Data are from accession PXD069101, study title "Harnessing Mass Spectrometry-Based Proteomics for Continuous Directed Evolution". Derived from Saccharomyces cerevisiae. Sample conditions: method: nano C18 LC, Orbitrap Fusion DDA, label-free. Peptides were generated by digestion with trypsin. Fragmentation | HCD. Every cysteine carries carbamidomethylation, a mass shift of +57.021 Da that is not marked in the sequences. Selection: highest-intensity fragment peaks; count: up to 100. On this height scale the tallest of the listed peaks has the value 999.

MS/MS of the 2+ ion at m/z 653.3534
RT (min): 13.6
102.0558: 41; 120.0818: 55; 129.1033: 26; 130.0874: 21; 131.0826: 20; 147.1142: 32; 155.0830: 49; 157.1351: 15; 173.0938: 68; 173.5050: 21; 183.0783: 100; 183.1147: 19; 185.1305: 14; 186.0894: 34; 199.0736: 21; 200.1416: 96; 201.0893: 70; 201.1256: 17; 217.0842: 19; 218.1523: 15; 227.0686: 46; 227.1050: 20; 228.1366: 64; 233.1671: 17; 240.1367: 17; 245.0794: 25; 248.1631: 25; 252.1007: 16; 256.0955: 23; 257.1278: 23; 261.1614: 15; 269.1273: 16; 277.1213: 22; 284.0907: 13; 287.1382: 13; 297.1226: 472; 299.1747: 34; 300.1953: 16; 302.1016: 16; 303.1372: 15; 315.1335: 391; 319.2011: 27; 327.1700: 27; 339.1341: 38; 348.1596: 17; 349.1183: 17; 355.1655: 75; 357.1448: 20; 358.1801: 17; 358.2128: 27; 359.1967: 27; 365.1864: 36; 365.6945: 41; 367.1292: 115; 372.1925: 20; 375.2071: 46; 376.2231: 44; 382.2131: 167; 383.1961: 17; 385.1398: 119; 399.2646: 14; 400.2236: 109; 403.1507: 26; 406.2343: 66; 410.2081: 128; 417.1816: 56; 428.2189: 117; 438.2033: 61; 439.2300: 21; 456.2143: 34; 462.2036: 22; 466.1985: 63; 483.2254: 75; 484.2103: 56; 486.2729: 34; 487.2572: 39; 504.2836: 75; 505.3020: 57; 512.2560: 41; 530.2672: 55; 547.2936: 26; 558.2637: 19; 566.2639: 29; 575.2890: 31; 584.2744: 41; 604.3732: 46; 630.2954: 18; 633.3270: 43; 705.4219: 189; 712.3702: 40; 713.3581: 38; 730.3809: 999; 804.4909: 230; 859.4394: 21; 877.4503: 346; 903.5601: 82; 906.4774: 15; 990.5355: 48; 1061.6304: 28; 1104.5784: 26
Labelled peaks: {"102.0558": "a1", "129.1033": "y1-H2O", "130.0874": "y1-NH3", "147.1142": "y1", "200.1416": "y2-H2O", "201.1256": "y2-NH3", "217.0842": "a2", "218.1523": "y2", "227.0686": "b2-H2O", "245.0794": "b2", "284.0907": "b3-H2O", "302.1016": "b3", "319.2011": "y3", "385.1398": "b4-H2O", "403.1507": "b4", "406.2343": "y4", "484.2103": "b5-H2O", "505.3020": "y5", "604.3732": "y6", "705.4219": "y7", "804.4909": "y8", "903.5601": "y9", "1061.6304": "y11"}
Suggested sequence: EDGTVVTVVSTAK
Confidence: confident, 99%
Elemental formula: C55H96N14O22 | Calculated mass: 1304.6824 Da | Bond coverage: 11 of 12 | Source protein: Large ribosomal subunit protein eL22A (RPL22A, P05749) | Protein positions: 58-70 | Precursor neutral mass: 1304.692 Da | Order not fixed by the main ion series: E1-D2